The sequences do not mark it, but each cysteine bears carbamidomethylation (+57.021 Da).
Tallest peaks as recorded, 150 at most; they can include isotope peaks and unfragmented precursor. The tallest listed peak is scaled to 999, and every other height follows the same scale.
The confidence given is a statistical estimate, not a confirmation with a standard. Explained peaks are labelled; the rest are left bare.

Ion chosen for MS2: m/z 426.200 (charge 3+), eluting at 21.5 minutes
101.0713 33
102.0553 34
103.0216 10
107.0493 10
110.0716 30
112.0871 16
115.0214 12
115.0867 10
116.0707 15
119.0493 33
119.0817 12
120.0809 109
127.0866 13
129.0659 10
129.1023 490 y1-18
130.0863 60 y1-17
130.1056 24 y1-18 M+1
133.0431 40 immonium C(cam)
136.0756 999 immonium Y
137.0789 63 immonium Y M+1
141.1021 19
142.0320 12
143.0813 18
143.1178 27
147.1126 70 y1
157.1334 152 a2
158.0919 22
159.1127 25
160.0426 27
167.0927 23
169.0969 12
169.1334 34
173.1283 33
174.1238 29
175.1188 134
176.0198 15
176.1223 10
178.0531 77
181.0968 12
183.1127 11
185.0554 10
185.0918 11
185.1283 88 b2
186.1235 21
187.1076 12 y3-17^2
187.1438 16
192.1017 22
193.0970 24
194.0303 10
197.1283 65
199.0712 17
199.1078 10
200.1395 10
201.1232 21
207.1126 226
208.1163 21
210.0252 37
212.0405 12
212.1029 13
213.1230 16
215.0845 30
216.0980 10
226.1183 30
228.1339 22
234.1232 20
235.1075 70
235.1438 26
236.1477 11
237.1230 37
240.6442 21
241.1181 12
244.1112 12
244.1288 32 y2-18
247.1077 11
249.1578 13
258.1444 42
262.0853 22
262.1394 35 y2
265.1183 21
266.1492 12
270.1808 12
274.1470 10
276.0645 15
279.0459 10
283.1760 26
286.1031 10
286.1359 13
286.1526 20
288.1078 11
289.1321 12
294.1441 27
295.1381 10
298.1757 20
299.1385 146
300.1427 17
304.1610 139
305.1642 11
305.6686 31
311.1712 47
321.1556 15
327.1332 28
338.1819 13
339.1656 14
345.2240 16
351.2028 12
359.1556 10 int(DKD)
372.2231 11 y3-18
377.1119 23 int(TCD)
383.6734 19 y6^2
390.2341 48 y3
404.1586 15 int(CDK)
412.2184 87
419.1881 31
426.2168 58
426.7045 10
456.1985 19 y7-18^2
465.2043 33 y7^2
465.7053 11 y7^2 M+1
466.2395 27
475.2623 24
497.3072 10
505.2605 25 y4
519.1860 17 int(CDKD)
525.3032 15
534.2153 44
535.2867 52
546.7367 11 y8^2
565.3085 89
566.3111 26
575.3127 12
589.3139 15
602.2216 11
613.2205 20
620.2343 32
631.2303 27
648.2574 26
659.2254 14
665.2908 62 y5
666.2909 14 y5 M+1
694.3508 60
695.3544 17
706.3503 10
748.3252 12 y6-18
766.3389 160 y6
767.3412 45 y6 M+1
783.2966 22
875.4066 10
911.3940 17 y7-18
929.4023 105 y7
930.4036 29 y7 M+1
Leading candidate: IAYYTCDKDK
Probability correct: 99%
Modifications: only the fixed ones
Elemental formula: C56H85N13O19S
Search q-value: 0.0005
Neutral mass: 1275.578 Da

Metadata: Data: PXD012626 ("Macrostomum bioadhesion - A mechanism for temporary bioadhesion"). Organism(s): Macrostomum lignano. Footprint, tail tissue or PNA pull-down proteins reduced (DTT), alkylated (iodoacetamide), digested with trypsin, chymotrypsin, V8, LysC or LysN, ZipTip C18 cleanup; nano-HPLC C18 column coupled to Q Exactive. Sample details: strain: DV1; material: adhesive footprints. The digesting enzyme was trypsin. Note that the data were acquired on Q Exactive with HCD fragmentation.